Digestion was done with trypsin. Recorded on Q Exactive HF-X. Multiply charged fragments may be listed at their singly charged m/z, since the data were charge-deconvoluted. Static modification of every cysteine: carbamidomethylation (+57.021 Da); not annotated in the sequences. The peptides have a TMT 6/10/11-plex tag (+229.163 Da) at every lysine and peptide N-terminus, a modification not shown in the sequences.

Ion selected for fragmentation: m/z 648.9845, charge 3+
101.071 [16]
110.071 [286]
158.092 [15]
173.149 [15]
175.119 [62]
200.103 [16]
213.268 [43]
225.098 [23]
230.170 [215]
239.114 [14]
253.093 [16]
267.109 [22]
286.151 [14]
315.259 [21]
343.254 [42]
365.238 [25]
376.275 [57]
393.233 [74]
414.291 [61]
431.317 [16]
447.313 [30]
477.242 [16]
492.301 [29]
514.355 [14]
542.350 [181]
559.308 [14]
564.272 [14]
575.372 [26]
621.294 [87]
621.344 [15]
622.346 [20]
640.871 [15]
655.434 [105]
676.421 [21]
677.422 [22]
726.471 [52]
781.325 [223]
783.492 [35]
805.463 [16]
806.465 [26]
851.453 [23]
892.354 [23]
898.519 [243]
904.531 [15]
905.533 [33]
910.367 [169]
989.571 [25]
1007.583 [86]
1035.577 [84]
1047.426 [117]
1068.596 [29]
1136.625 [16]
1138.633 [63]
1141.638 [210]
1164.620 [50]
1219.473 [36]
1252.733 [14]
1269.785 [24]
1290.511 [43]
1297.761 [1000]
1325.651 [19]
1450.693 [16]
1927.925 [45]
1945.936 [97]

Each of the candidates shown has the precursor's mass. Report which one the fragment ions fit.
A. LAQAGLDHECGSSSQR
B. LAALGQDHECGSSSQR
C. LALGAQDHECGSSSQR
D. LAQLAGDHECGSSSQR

Candidate D, LAQLAGDHECGSSSQR. The number of matched b and y ions is 14 for A, 15 for B, 15 for C and 18 for D.

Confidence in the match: 99%
Matched peaks: 101.071 is imm. Q | 110.071 is imm. H | 158.092 is y1-NH3 | 175.119 is y1 | 200.103 is internal-AQ | 225.098 is internal-DH-CO | 230.170 is cleaved tag | 239.114 is internal-HE-CO | 253.093 is internal-DH | 267.109 is internal-HE | 286.151 is y2-NH3 | 315.259 is a1 | 343.254 is b1 | 414.291 is b2 | 477.242 is y4 | 514.355 is a3 | 542.350 is b3 | 564.272 is y5 | 621.294 is y6 | 655.434 is b4 | 726.471 is b5 | 781.325 is y7 | 783.492 is b6 | 892.354 is y8-H2O | 898.519 is b7 | 910.367 is y8 | 1007.583 is a8 | 1035.577 is b8 | 1047.426 is y9 | 1136.625 is a9 | 1164.620 is b9 | 1219.473 is y11 | 1290.511 is y12 | 1450.693 is b12-H2O